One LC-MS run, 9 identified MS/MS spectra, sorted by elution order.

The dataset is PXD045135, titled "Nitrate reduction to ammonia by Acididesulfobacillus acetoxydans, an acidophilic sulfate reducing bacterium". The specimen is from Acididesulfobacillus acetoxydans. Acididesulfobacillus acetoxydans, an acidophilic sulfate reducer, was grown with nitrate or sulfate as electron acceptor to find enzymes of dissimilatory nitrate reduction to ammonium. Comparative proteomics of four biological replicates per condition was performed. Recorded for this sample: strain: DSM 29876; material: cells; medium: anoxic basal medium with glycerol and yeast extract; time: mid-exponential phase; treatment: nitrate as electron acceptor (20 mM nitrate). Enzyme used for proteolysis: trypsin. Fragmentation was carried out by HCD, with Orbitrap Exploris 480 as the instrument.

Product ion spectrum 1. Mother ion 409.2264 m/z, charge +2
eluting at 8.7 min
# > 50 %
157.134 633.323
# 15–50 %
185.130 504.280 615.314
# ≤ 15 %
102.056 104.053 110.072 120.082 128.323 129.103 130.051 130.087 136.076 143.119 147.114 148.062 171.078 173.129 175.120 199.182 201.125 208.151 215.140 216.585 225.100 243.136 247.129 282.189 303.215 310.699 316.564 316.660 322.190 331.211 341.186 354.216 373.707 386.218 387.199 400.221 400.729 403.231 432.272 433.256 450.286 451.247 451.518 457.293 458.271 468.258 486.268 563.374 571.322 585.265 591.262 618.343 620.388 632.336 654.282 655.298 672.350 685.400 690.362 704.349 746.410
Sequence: ALETRVE, probability 0.99
Mass error: +5.0 ppm; Cleavages seen: 6 of 6; Organism: Acididesulfobacillus acetoxydans; Measured neutral mass: 816.438 Da
Interpreted peaks: 102.056 -> E immonium | 130.051 -> y1-18 | 148.062 -> y1 | 157.134 -> a2 | 185.130 -> b2 | 215.140 -> internal LE-28 | 243.136 -> internal LE | 247.129 -> y2 | 373.707 -> y6^2 | 387.199 -> internal ETR | 400.221 -> parent-18^2 | 403.231 -> y3 | 486.268 -> y4-18 | 504.280 -> y4 | 571.322 -> b5 | 615.314 -> y5-18 | 633.323 -> y5 | 746.410 -> y6

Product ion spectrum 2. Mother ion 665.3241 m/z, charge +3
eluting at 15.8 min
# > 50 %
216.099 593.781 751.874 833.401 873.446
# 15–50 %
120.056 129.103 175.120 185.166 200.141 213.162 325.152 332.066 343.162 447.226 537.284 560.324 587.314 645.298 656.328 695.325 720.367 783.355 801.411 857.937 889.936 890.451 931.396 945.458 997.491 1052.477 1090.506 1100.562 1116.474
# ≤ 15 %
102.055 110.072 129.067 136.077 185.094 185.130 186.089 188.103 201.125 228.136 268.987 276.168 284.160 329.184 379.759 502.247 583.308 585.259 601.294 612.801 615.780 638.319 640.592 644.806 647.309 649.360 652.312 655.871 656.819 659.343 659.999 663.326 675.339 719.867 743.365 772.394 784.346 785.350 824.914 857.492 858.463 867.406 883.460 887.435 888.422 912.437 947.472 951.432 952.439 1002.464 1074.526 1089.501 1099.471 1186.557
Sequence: TNLYLTSHLM[+15.9949]EDKQER, probability 0.90
Mass error: -3.5 ppm; Cleavages seen: 10 of 15; Organism: Acididesulfobacillus acetoxydans; Measured neutral mass: 1992.950 Da
Interpreted peaks: 102.055 -> E immonium | 110.072 -> H immonium | 136.077 -> Y immonium | 175.120 -> y1 | 188.103 -> a2 | 216.099 -> b2 | 329.184 -> b3 | 560.324 -> y4 | 587.314 -> b5-18 | 601.294 -> y9^2 | 644.806 -> y10^2 | 663.326 -> y11-64^2 | 675.339 -> y5 | 695.325 -> y11^2 | 743.365 -> y12-17^2 | 751.874 -> y12^2 | 833.401 -> y13^2 | 889.936 -> y14^2 | 951.432 -> y7 | 997.491 -> parent^2

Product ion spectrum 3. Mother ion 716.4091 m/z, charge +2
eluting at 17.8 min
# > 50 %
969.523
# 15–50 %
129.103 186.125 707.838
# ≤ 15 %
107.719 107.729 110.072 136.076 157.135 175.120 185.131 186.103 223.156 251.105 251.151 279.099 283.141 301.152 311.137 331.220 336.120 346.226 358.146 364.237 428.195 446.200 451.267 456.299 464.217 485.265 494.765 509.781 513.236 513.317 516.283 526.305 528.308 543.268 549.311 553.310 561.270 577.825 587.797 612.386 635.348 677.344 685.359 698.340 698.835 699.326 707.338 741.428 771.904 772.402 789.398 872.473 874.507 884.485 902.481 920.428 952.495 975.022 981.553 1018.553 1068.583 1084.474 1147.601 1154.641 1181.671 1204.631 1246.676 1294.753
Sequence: HLISPALVNSPAGR, probability 0.90
Mass error: +3.0 ppm; Cleavages seen: 5 of 13; Organism: Acididesulfobacillus acetoxydans; Measured neutral mass: 1430.804 Da
Interpreted peaks: 110.072 -> H immonium | 175.120 -> y1 | 223.156 -> a2 | 251.151 -> b2 | 346.226 -> b3-18 | 364.237 -> b3 | 451.267 -> b4 | 981.553 -> y10 | 1068.583 -> y11 | 1181.671 -> y12 | 1294.753 -> y13
Probable co-eluting peptide: YDGKPMEVGPLAR (2+), giving 279.099 -> b2 | 336.120 -> b3 | 456.299 -> y4 | 464.217 -> b4 | 513.317 -> y5 | 561.270 -> b5 | 612.386 -> y6 | 741.428 -> y7 | 872.473 -> y8 | 920.428 -> b8 | 969.523 -> y9 | 1154.641 -> y11

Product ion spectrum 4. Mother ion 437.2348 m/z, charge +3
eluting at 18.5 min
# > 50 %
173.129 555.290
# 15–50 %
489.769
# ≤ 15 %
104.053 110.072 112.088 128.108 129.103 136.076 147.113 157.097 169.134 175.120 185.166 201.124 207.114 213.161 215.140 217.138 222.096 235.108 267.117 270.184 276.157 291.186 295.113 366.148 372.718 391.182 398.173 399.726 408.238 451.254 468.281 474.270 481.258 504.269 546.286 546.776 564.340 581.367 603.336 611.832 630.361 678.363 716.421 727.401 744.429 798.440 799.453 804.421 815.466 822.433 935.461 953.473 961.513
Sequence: SLMYAYIHRR, probability 0.99
Mass error: +4.9 ppm; Cleavages seen: 8 of 9; Organism: Acididesulfobacillus acetoxydans; Measured neutral mass: 1308.683 Da
Interpreted peaks: 104.053 -> M immonium | 110.072 -> H immonium | 112.088 -> R-17 immonium | 136.076 -> Y immonium | 173.129 -> a2 | 175.120 -> y1 | 201.124 -> b2 | 207.114 -> internal YA-28 | 235.108 -> internal YA | 267.117 -> internal MY-28 | 291.186 -> y4^2 | 295.113 -> internal MY | 366.148 -> internal MYA | 372.718 -> y5^2 | 398.173 -> internal YAY | 399.726 -> y6-17^2 | 408.238 -> y6^2 | 451.254 -> y3-17 | 468.281 -> y3 | 481.258 -> y7-17^2 | 489.769 -> y7^2 | 546.776 -> y8-17^2 | 555.290 -> y8^2 | 564.340 -> y4-17 | 581.367 -> y4 | 611.832 -> y9^2 | 727.401 -> y5-17 | 744.429 -> y5 | 798.440 -> y6-17 | 815.466 -> y6 | 961.513 -> y7-17
Probable co-eluting peptide: GVLVLDEK (2+), giving 147.113 -> y1 | 157.097 -> b2 | 270.184 -> b3 | 276.157 -> y2 | 391.182 -> y3 | 504.269 -> y4 | 603.336 -> y5 | 716.421 -> y6

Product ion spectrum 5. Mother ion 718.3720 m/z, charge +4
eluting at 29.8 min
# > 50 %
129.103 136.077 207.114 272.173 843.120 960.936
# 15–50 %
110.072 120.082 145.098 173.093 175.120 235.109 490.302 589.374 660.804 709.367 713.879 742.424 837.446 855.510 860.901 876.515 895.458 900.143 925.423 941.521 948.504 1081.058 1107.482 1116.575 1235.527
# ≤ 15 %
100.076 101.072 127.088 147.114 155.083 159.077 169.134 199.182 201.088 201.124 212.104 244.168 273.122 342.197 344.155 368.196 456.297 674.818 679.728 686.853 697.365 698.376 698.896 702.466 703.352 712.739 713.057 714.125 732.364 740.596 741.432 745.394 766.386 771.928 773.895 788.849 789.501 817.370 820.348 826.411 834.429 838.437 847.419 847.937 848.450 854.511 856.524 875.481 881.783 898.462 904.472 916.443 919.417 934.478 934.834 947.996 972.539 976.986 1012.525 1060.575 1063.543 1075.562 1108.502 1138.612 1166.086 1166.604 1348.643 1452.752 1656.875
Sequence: ATGNPVVAHEVTNKGEQDFSSLVTTLR, probability 0.99
Mass error: +0.7 ppm; Cleavages seen: 18 of 26; Organism: Acididesulfobacillus acetoxydans; Measured neutral mass: 2869.459 Da
Interpreted peaks: 101.072 -> Q immonium | 110.072 -> H immonium | 120.082 -> F immonium | 145.098 -> a2 | 155.083 -> b2-18 | 173.093 -> b2 | 175.120 -> y1 | 212.104 -> b3-18 | 273.122 -> internal TGN | 344.155 -> b4 | 368.196 -> internal GNPV | 490.302 -> y4 | 589.374 -> y5 | 698.376 -> y12^2 | 702.466 -> y6 | 713.879 -> parent-18^4 | 714.125 -> parent-17^4 | 789.501 -> y7 | 843.120 -> y23^3 | 847.937 -> y15^2 | 876.515 -> y8 | 898.462 -> y16^2 | 900.143 -> y25^3 | 947.996 -> y17^2 | 948.504 -> y17^2 iso1 | 1012.525 -> y18^2 | 1075.562 -> b11 | 1081.058 -> y19^2 | 1116.575 -> y20^2 | 1138.612 -> y10 | 1166.086 -> y21^2 | 1452.752 -> y13

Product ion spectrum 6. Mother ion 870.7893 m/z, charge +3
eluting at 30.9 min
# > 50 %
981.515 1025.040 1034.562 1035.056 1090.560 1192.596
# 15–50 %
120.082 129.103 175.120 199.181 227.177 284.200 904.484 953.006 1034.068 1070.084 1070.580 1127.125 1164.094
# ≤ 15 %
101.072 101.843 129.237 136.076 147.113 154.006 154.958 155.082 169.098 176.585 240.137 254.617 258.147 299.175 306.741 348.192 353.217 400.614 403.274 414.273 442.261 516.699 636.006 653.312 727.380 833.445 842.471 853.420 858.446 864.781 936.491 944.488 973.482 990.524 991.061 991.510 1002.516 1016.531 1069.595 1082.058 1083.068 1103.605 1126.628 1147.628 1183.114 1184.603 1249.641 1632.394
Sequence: IIGFMSGPPNFVVSQDRLEGYKR, probability 0.90
Mass error: +1.4 ppm; Cleavages seen: 8 of 22; Organism: Acididesulfobacillus acetoxydans; Measured neutral mass: 2609.346 Da
Interpreted peaks: 101.072 -> Q immonium | 120.082 -> F immonium | 136.076 -> Y immonium | 155.082 -> internal GP | 175.120 -> y1 | 199.181 -> a2 | 227.177 -> b2 | 284.200 -> b3 | 904.484 -> y15^2 | 944.488 -> y16-17^2 | 953.006 -> y16^2 | 981.515 -> y17^2 | 1016.531 -> y18-17^2 | 1025.040 -> y18^2 | 1090.560 -> y19^2 | 1164.094 -> y20^2 | 1192.596 -> y21^2

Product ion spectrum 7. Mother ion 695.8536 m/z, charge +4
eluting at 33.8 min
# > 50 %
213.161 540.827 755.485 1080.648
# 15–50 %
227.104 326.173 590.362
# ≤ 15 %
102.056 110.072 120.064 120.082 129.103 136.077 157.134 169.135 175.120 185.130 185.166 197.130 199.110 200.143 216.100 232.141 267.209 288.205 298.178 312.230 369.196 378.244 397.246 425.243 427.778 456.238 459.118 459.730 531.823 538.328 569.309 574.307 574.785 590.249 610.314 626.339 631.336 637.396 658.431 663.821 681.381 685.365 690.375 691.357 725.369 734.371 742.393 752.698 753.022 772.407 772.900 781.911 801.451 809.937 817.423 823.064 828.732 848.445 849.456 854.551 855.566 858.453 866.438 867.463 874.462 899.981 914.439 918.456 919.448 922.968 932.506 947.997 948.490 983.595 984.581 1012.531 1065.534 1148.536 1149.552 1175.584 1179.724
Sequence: ALLNLGHSFGHALETATEYEGISHGR, probability 0.90
Mass error: +6.3 ppm; Cleavages seen: 13 of 25; Organism: Acididesulfobacillus acetoxydans; Measured neutral mass: 2779.385 Da
Interpreted peaks: 102.056 -> E immonium | 110.072 -> H immonium | 120.082 -> F immonium | 136.077 -> Y immonium | 157.134 -> a2 | 175.120 -> y1 | 185.130 -> b2 | 232.141 -> y2 | 369.196 -> y3 | 456.238 -> y4 | 459.730 -> y8^2 | 569.309 -> y5 | 574.307 -> b11^2 | 626.339 -> y6 | 691.357 -> parent-18^4 | 752.698 -> y21^3 | 772.407 -> b15-18^2 | 772.900 -> b15-17^2 | 858.453 -> b17-18^2 | 867.463 -> b17^2 | 914.439 -> y17^2 | 918.456 -> y8 | 922.968 -> b18-18^2 | 1148.536 -> y10
Probable co-eluting peptide: VLVPEVPGLIVTR (2+), giving 213.161 -> b2 | 312.230 -> b3 | 538.328 -> b5 | 637.396 -> b6 | 658.431 -> y6 | 755.485 -> y7 | 854.551 -> y8 | 983.595 -> y9 | 1080.648 -> y10 | 1179.724 -> y11

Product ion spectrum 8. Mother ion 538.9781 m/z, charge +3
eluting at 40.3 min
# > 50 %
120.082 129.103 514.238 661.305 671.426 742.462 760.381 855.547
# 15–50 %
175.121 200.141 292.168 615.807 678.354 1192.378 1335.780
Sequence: RGDGQFVLAGNIIVR, probability 0.90
Mass error: +7.6 ppm; Cleavages seen: 6 of 14; Organism: Acididesulfobacillus acetoxydans; Measured neutral mass: 1613.912 Da
Interpreted peaks: 120.082 -> F immonium | 175.121 -> y1 | 514.238 -> b5 | 661.305 -> b6 | 671.426 -> y6 | 742.462 -> y7 | 760.381 -> b7 | 855.547 -> y8

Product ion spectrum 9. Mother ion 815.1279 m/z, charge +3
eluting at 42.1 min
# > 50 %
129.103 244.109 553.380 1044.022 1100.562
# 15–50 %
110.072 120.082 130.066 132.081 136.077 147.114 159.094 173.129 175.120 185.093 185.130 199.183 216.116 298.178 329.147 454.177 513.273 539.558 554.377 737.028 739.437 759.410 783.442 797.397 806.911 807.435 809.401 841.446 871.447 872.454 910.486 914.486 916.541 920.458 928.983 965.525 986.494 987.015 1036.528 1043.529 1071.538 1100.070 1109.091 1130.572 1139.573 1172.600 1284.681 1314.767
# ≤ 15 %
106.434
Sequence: IAAADALLIATPEYNYSIPPVLK, probability 0.90
Mass error: +8.5 ppm; Cleavages seen: 6 of 22; Organism: Acididesulfobacillus acetoxydans; Measured neutral mass: 2442.362 Da
Interpreted peaks: 129.103 -> y1-18 | 136.077 -> Y immonium | 147.114 -> y1 | 185.130 -> b2 | 513.273 -> b6 | 553.380 -> y5 | 739.437 -> b8 | 916.541 -> y8